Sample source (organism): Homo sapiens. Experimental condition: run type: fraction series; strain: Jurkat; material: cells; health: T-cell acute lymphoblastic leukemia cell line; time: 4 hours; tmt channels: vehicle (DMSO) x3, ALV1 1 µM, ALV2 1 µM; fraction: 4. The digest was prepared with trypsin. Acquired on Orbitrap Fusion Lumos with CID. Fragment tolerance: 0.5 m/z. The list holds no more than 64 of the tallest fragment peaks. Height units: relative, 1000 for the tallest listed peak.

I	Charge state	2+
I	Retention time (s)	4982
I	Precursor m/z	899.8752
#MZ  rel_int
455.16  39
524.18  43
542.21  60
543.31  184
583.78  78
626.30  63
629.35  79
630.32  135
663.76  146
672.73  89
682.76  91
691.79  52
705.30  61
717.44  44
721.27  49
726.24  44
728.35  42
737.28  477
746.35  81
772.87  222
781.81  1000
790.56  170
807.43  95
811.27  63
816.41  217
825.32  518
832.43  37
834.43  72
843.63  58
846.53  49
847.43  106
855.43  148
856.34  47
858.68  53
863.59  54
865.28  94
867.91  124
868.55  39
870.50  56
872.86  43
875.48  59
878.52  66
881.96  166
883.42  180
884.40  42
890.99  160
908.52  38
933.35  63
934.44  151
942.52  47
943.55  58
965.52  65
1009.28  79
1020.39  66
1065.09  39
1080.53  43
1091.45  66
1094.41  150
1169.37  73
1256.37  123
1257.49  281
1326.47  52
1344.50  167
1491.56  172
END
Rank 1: [TMT6plex]-NQASC[Carbamidomethyl]GSC[Carbamidomethyl]YSFASM - very high
Mass error: +2.0 ppm
Intensity explained: 28%
Bond coverage: 9 of 13
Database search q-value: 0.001
Organism: Homo sapiens
Termini: one end was not made by the enzyme
Order not fixed by the main ion series: N1-A3, A12-M14
Ions assigned: 524.18: y5-H2O | 542.21: y5 | 543.31: b3 | 630.32: b4 | 705.30: y6 | 847.43: b6 | 865.28: y7 | 890.99: prec-H2O^2 | 934.44: b7 | 1009.28: y9 | 1094.41: b8 | 1169.37: y10 | 1256.37: y11 | 1257.49: b9 | 1326.47: b10-H2O | 1344.50: b10 | 1491.56: b11